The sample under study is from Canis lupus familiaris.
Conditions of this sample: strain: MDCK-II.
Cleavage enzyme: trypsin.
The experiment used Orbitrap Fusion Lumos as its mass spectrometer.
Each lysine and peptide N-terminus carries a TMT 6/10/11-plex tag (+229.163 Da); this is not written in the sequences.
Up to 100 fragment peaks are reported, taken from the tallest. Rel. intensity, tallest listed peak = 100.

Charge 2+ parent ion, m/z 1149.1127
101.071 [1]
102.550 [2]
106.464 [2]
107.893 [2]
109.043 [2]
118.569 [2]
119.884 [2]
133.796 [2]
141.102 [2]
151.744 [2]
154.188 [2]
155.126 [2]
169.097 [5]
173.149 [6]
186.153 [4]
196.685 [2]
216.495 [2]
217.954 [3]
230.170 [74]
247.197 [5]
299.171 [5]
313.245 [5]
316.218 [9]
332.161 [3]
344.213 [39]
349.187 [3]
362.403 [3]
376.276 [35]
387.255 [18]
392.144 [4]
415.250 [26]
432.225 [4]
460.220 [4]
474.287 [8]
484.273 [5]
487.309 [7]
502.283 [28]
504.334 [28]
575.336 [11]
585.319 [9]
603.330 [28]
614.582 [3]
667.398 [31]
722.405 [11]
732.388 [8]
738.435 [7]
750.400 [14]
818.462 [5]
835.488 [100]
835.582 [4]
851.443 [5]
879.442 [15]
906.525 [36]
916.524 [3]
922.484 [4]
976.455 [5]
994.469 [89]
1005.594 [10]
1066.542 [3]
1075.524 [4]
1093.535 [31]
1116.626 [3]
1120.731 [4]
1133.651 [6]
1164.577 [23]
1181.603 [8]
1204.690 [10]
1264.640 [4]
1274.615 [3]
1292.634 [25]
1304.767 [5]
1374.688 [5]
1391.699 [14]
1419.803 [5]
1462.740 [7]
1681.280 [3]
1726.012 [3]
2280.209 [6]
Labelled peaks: immonium Q 101.071, internal AP-CO 141.102, internal AP 169.097, tag ion 230.170, internal VAQ 299.171, a1 316.218, internal PAY 332.161, b1 344.213, y1 376.276, a2 387.255, internal FED 392.144, b2 415.250, internal PAYQ 460.220, a3 474.287, b3-H2O 484.273, y2-NH3 487.309, b3 502.283, y2 504.334, a4 575.336, b4-H2O 585.319, b4 603.330, y3 667.398, a5 722.405, b5-H2O 732.388, y4 738.435, b5 750.400, y5-NH3 818.462, y5 835.488, a6 851.443, b6 879.442, y6 906.525, b7-H2O 976.455, b7 994.469, y7 1005.594, b8-H2O 1075.524, b8 1093.535, y8-NH3 1116.626, y8 1133.651, b9 1164.577, y9 1204.690, a10 1264.640, b10-H2O 1274.615, b10 1292.634, b11 1391.699, b12 1462.740
Matches: {"NASTFEDVAQVAPAYQK": "near certain"}
PTMs: only the fixed ones; Chemical formula: C97[13C]8H163N23[15N]2O32; Error: +0.1 ppm; Explained intensity: 88%; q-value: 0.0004